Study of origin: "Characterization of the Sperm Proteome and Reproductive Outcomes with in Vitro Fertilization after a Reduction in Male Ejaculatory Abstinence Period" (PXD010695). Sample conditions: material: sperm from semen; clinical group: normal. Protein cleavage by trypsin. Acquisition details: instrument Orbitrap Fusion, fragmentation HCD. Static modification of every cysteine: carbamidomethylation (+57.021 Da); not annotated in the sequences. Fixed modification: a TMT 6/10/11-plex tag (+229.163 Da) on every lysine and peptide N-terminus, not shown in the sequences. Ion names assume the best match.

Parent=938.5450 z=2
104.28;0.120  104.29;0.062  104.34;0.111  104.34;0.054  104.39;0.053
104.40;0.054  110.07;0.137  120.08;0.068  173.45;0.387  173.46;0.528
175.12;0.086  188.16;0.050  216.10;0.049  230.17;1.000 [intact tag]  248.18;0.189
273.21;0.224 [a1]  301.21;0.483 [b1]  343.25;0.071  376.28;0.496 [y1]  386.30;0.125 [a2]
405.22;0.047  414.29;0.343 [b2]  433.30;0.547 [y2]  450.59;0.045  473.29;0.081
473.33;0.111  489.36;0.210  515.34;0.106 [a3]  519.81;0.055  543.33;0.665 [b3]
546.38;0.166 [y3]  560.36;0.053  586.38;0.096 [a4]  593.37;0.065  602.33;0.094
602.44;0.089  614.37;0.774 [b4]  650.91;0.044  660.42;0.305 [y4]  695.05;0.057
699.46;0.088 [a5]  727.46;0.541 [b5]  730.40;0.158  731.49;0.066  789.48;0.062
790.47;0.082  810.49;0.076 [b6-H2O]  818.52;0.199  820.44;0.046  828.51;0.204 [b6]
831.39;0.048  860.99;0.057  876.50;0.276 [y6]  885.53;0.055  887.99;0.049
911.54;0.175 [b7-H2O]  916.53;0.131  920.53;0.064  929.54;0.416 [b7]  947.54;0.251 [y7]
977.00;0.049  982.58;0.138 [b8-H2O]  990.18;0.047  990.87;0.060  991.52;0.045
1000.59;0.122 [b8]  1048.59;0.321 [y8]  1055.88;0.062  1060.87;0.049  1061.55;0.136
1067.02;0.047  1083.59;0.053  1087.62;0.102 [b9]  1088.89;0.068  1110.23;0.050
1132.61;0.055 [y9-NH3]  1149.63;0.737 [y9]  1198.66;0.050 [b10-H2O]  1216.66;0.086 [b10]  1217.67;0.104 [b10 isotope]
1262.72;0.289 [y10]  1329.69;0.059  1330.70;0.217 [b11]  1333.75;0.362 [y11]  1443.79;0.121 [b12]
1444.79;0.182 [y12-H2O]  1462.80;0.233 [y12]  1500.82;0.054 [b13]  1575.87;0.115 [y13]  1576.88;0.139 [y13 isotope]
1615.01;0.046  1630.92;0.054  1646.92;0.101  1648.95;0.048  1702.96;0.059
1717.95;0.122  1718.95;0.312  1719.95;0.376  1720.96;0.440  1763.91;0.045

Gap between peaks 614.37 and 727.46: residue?
Observed difference: 113.09. Matching residue: leucine or isoleucine (L/I). Residue mass: 113.08.

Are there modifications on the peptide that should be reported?
No.

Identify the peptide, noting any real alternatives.
ALEAITTASENIGK 99%